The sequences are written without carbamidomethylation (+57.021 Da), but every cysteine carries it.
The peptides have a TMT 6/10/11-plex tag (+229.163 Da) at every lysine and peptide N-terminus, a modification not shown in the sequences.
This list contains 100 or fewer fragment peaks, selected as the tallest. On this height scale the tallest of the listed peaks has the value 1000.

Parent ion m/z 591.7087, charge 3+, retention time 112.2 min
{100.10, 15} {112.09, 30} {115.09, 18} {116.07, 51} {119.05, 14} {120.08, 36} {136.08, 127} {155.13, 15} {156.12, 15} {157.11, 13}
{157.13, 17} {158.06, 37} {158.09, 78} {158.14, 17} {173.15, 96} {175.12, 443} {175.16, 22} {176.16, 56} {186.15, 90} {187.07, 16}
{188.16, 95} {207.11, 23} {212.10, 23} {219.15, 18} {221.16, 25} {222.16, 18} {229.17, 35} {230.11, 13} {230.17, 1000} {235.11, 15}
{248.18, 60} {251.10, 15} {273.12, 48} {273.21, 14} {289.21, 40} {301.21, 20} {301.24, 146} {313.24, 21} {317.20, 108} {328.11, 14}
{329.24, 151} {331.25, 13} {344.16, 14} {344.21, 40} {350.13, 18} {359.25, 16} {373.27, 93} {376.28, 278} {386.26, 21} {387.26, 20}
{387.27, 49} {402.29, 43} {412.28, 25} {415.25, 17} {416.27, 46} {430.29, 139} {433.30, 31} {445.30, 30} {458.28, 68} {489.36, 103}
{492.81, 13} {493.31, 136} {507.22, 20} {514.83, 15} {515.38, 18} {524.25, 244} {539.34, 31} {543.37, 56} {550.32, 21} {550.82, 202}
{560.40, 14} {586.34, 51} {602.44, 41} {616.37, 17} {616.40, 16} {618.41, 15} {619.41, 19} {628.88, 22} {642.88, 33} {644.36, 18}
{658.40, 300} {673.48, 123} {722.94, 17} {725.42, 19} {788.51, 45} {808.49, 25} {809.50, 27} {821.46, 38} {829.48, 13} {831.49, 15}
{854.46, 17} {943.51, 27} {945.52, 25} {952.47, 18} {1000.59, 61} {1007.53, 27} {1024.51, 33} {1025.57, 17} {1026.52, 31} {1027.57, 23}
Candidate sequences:
- VSKPDDALLK (prob. 0.99)
Chemical formula: C72[13C]12H144N15[15N]3O22; Calculated monoisotopic mass: 1772.1016 Da; Precursor error: +1.5 ppm; Intensity explained: 41%; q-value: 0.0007
Annotated peaks:
ion	m/z
y1+	376.28
y2+	489.36
y3+	602.44
y4+	673.48
y5+	788.51
y7+	1000.59
y9++	722.94
b1+	329.24
b2+	416.27
b3++	387.27
b5++	493.31
b6++	550.82
b7++	586.34
b8++	642.88
y1-NH3+	359.25
a1+	301.24
internal-PDD	328.11
intact tag	230.17
Likely also present: SLLDYADR, charge 2, m/z 591.32; its peaks: y1+ 175.12, b2+ 430.29, y4+ 524.25, b3+ 543.37, b4+ 658.40, b5+ 821.46, b7+ 1007.53

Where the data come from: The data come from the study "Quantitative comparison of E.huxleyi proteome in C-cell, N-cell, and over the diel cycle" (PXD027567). Derived from Emiliania huxleyi. The digestion used trypsin. Run on Q Exactive HF, fragmented with HCD.